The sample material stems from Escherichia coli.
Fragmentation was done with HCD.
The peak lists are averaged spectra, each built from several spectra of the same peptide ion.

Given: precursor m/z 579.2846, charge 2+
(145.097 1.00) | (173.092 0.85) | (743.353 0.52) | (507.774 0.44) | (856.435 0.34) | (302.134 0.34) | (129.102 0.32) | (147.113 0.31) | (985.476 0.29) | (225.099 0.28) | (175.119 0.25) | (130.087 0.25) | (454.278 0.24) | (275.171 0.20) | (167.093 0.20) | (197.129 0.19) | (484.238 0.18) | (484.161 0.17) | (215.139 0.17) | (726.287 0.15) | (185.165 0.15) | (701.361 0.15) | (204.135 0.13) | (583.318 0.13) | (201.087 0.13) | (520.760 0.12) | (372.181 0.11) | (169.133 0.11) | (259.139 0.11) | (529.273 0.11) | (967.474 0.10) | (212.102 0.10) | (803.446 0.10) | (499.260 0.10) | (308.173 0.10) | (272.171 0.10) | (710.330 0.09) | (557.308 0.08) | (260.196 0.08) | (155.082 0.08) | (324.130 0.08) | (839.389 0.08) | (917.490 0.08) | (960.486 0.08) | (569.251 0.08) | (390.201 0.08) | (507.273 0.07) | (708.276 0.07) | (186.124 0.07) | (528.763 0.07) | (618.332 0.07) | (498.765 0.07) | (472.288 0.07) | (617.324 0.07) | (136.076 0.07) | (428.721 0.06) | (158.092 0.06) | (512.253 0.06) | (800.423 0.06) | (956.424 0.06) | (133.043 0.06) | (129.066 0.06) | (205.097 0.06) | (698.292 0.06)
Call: TAEIC(+57.02)EH(+57.02)LK
Est. probability: 0.98
Molecular formula: C48H80N14O17S
Calculated monoisotopic mass: 1156.5547 Da
Share of listed intensity explained: 55%
Marked peaks: 145.10 [a_2], 173.09 [b_2], 743.35 [y_5], 856.44 [y_6], 302.13 [b_3], 129.10 [y_1-H2O], 147.11 [y_1], 985.48 [y_7], 130.09 [y_1-NH3], 454.28 [y_3], 484.24 [y_7-H2O++], 484.16 [int C(+57.02)EH(+57.02)], 583.32 [y_4], 201.09 [int AE], 372.18 [y_5++], 967.47 [y_7-H2O], 308.17 [int H(+57.02)L], 260.20 [y_2], 155.08 [b_2-H2O], 324.13 [int EH(+57.02)], 528.76 [y_8++], 428.72 [y_6++], 133.04 [Imm-C(cam)]